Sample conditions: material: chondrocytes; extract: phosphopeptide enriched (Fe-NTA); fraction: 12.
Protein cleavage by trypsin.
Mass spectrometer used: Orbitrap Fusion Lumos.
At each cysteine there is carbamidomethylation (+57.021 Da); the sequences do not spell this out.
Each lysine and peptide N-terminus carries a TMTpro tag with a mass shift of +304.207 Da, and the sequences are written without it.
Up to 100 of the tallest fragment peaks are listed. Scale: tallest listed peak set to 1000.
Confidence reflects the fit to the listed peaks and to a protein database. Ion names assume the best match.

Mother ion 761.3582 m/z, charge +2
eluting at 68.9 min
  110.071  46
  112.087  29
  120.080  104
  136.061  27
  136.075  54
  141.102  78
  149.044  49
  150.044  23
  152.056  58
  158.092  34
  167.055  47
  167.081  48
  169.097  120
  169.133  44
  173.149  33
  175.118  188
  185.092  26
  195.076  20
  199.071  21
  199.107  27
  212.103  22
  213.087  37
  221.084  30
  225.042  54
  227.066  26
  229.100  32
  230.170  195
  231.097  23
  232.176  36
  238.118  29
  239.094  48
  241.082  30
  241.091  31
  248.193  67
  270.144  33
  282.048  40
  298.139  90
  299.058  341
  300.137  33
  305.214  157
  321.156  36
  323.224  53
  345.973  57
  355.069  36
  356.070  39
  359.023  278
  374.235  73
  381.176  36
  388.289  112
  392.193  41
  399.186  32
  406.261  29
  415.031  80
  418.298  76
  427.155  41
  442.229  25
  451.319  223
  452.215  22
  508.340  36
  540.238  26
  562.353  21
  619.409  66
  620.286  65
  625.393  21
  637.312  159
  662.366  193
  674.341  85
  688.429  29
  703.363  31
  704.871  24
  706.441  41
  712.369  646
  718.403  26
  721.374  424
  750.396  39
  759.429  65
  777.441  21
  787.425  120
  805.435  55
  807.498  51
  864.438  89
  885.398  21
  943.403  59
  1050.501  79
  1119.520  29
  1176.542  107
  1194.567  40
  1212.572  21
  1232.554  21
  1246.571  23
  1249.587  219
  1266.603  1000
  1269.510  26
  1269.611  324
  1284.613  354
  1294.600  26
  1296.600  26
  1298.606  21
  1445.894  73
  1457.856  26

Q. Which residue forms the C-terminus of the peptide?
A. R, that is, arginine.

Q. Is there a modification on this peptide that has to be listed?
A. Yes - phosphorylation on S1.

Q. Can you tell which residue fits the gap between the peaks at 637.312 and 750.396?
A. The residue mass of leucine or isoleucine (L/I) is 113.084, which matches the gap of 113.084.

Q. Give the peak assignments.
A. 175.118 = y1 +R | 637.312 = y5 | 750.396 = y6 +I | 864.438 = y7 +N | 1050.501 = y9 +GE | 885.398 = b5 | 158.092 = y1-NH3 | 321.156 = y2-NH3 | 392.193 = y3-NH3 | 620.286 = y5-NH3 | 674.341 = b4-H3PO4 | 787.425 = b5-H3PO4 | 712.369 = precursor-H3PO4++ | 112.087 = immonium R-NH3 | 136.075 = immonium Y | 305.214 = cleaved tag

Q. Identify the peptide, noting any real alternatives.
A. S[Phospho]GENIPMAYR, probability 0.99

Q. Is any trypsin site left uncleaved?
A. None.